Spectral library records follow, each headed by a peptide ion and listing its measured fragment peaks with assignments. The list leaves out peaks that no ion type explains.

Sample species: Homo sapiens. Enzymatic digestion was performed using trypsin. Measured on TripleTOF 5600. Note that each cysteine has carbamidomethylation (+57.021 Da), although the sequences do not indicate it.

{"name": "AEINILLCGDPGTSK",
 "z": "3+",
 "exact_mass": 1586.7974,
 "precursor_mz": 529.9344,
 "mass": [173.092,201.090,314.176,335.189,428.217,471.259,489.266,524.277,541.308,637.346,654.371,661.305,821.349,822.347],
 "rel_int": [23,17,16,16,16,34,100,30,26,13,16,25,28,29],
 "label": ["a2","b2","b3","y3","b4","y5-18","y5","b5-17","b5","b6-17","b6","y7","y8","y8 isotope"]}
Est. probability: 99%

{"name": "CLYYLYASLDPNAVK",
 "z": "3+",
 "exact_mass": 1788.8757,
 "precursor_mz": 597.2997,
 "mass": [86.099,129.103,136.076,246.128,274.119,437.194,528.311,600.255,643.351,685.335,713.320,756.406,843.467,876.391,914.484],
 "rel_int": [53,34,100,38,38,45,80,88,63,32,30,38,55,25,61],
 "label": ["L/I immonium","y1-18","Y immonium","a2","b2","b3","y5","b4","y6","a5","b5","y7","y8","b6","y9"]}
Est. probability: 99%